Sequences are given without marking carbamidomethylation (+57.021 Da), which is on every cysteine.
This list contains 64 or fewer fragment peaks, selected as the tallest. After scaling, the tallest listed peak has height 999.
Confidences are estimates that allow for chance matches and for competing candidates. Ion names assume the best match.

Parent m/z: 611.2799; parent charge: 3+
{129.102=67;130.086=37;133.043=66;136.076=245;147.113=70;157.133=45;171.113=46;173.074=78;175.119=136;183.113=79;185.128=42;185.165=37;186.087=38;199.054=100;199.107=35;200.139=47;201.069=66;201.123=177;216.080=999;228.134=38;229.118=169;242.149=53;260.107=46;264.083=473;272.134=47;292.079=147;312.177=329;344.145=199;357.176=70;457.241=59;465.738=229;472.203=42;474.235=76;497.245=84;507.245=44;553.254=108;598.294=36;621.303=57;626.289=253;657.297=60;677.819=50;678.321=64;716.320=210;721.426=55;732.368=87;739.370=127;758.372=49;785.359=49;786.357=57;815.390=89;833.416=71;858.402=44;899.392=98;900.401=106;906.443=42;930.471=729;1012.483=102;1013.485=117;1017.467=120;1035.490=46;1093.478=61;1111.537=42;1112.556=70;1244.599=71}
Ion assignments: {"175.12": "y1 +R", "553.25": "y4 +CFA", "716.32": "y5 +Y", "815.39": "y6 +V", "1093.48": "y8 +YD", "272.13": "b2 +RD", "497.25": "b4 +PQ", "626.29": "b5 +E", "739.37": "b6 +L", "1017.47": "b8 +YD", "598.29": "a5", "133.04": "imm C(cam)", "136.08": "imm Y"}
ID: RDPQELYDVYCFAR
Chance of being right: 0.90
Elemental formula: C81H118N22O25S
Calculated mass: 1830.8359 Da
Error: -9.8 ppm
Matched intensity: 21%
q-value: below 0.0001
Protein: Neurocan core protein (Ncan, P55066)
Residues: 242-255
Neutral mass: 1830.818 Da

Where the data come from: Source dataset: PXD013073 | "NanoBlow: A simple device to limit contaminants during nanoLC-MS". Biological source: Mus musculus. Experimental condition: material: brain tryptic digest; dose: 100 ng peptide injected. Protein cleavage by trypsin. Spectra were acquired by HCD fragmentation; the instrument was Q Exactive.